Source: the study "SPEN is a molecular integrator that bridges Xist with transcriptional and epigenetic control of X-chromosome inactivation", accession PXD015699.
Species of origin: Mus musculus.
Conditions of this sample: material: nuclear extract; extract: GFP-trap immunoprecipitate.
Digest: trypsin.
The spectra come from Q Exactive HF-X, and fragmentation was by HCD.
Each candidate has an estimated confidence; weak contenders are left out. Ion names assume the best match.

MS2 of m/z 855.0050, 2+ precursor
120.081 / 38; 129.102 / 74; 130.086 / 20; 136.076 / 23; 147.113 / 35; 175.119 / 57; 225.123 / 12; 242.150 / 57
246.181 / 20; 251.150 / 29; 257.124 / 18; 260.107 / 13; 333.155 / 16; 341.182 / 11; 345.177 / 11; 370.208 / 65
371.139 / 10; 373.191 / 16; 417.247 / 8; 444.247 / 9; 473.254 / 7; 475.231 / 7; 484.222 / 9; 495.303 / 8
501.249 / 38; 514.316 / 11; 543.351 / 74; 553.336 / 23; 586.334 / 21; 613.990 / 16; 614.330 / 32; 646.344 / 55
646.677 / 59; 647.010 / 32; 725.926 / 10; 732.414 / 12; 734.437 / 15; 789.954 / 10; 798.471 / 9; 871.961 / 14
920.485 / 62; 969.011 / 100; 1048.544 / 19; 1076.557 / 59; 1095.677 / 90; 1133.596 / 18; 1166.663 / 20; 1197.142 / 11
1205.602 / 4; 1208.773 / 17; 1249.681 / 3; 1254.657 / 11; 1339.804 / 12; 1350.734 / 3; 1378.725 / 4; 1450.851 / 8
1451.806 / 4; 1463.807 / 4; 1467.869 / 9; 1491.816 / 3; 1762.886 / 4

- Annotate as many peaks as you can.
  147.113 → y1 +K
246.181 → y2 +V
543.351 → y5 +PSL
1095.677 → y10
1208.773 → y11 +L
1339.804 → y12 +M
1467.869 → y13 +Q
734.437 → y13^2
798.471 → y14^2 +Q
242.150 → b2 +IQ
370.208 → b3 +Q
501.249 → b4 +M
614.330 → b5 +L
1166.663 → b10
1350.734 → b12 +PS
1463.807 → b13 +L
732.414 → b13^2
129.102 → y1-H2O
130.086 → y1-NH3
1450.851 → y13-NH3
725.926 → y13-NH3^2
789.954 → y14-NH3^2
225.123 → b2-NH3
484.222 → b4-NH3
473.254 → a4
586.334 → a5
341.182 → int(PDK)
373.191 → int(QML)
553.336 → int(PDKVI)

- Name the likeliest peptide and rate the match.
  IQQMLPDKVIPSLVK - very strong, 99%

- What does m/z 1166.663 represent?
  At m/z 1166.663 the ion is b10, which denotes the first 10 residues (IQQMLPDKVI), charge 1+.

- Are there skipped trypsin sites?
  Total missed: 1 (after K8).

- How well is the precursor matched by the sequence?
  The m/z should be 855.0051 in theory, so the error is -0.2 ppm.